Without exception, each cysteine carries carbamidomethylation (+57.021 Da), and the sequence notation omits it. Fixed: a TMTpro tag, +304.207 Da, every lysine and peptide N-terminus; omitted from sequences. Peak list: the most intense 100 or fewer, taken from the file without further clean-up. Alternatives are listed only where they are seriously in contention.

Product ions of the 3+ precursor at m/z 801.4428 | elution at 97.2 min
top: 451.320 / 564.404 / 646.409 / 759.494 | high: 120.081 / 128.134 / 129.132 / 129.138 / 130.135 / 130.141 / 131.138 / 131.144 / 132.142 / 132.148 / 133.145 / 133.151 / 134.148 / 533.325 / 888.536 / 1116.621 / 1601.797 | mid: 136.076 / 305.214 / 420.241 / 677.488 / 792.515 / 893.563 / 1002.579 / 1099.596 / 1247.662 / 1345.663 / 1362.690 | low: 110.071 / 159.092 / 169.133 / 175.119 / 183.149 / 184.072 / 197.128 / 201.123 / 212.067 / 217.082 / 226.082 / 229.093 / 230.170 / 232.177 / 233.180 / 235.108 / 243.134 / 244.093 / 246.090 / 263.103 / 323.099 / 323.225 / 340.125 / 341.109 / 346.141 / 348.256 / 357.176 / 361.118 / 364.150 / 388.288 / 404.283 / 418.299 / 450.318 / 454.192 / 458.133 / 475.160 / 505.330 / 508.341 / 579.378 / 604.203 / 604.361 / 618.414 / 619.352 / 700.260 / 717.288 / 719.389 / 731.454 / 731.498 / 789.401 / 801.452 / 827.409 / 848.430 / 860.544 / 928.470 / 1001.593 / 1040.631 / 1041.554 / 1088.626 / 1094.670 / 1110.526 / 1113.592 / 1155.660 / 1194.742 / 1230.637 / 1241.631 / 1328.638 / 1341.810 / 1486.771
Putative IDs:
  DIILENNMDFTDIIK (99%)
Mods: only the fixed ones | Bond coverage: 14 of 14 | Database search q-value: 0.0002 | Organism: Rattus norvegicus | Precursor neutral mass: 2401.307 Da | Residues whose order the peaks leave open: none
What each peak is:
120.081	F immonium
128.134	reporter ion
129.132	reporter ion
129.138	reporter ion
130.135	reporter ion
130.141	reporter ion
131.138	reporter ion
131.144	reporter ion
132.142	reporter ion
132.148	reporter ion
133.145	reporter ion
133.151	reporter ion
134.148	reporter ion
217.082	internal TD
226.082	internal EN-18
229.093	internal NN
235.108	internal DF-28
243.134	internal LE
244.093	internal EN
246.090	internal NM
263.103	internal DF
305.214	intact tag
346.141	internal DFT-18
357.176	internal LEN
361.118	internal NMD
364.150	internal DFT
420.241	b(1)
451.320	y(1)
475.160	internal NNMD
505.330	a(2)
533.325	b(2)
564.404	y(2)
618.414	a(3)
646.409	b(3)
677.488	y(3)
731.498	a(4)
759.494	b(4)
792.515	y(4)
860.544	a(5)
888.536	b(5)
893.563	y(5)
1002.579	b(6)
1040.631	y(6)
1088.626	a(7)
1099.596	b(7)-17
1116.621	b(7)
1155.660	y(7)
1230.637	b(8)-17
1247.662	b(8)
1345.663	b(9)-17
1362.690	b(9)

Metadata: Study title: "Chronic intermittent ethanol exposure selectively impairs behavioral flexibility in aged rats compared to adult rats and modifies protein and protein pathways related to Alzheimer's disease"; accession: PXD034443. Sample from Rattus norvegicus. Sample conditions: material: hippocampus; time: aged (70 weeks old at start); tmt mix: ethanol gavage and water gavage rats; fraction: 24. The protein sample was treated with trypsin for digestion. Run on Q Exactive HF.